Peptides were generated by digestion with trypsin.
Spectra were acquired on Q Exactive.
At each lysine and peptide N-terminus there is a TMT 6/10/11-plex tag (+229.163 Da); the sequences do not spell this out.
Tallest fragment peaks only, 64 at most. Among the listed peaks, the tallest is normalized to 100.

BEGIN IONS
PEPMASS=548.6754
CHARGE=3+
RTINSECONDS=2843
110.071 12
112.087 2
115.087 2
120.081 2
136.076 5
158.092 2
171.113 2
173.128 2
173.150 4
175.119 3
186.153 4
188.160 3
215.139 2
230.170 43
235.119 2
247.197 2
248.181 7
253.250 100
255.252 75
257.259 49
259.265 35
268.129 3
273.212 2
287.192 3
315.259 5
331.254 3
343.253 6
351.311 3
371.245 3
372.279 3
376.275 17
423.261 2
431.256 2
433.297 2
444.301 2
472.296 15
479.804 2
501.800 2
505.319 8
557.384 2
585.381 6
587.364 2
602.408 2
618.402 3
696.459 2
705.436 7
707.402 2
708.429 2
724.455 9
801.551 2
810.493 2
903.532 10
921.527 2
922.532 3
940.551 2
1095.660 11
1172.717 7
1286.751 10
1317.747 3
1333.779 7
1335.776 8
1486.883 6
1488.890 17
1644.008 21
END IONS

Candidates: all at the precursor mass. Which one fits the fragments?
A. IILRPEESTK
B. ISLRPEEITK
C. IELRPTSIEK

Option C: IELRPTSIEK. Per candidate, the matched b and y ions number 2 for A, 2 for B and 10 for C.

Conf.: 0.99
Peak labels: 112.087 imm(R-NH3); 230.170 intact tag; 315.259 a1; 343.253 b1; 371.245 b4²⁺; 376.275 y1; 444.301 a2; 472.296 b2; 505.319 y2; 557.384 a3; 585.381 b3; 618.402 y3; 705.436 y4; 724.455 b4-NH3; 903.532 y6; 1172.717 y8; 1644.008 precursor